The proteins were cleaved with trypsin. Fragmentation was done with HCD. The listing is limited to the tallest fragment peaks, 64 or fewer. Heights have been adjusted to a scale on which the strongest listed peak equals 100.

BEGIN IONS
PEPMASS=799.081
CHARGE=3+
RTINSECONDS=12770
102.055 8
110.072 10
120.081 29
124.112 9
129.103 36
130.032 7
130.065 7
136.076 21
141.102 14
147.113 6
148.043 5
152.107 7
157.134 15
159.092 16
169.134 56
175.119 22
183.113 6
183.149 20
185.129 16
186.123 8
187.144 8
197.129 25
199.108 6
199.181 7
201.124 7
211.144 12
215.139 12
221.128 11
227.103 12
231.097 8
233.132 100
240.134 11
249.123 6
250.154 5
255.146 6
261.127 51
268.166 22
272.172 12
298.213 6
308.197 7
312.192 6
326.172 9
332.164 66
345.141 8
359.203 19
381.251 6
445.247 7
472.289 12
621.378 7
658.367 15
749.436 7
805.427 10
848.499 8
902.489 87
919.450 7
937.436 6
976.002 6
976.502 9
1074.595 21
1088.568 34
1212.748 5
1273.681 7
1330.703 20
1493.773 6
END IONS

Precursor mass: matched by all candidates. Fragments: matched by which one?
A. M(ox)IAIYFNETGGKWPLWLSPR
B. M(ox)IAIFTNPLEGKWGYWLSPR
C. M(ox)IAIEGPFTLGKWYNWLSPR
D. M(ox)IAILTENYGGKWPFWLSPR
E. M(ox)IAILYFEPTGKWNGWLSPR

Best fit: D
Matched b and y ions per candidate: 9 for A, 9 for B, 9 for C, 15 for D and 10 for E.

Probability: 99%
Annotation:
imm E	102.055
imm F	120.081
imm Y	136.076
int IA-CO	157.134
imm W	159.092
y1	175.119
int LS-H2O	183.113
int IA	185.129
int GK	186.123
int LT-CO	187.144
b2-CH4SO	197.129
int LS	201.124
int LT	215.139
int TE	231.097
a2	233.132
y2-NH3	255.146
b2	261.127
b3-CH4SO	268.166
y2	272.172
int IAI	298.213
b3	332.164
int TEN	345.141
y3	359.203
b4-CH4SO	381.251
b4	445.247
y4	472.289
y5	658.367
y6	805.427
y7	902.489
y15++	919.450
y16++	976.002
y16++ M+1	976.502
y8	1088.568
y10	1273.681
y11	1330.703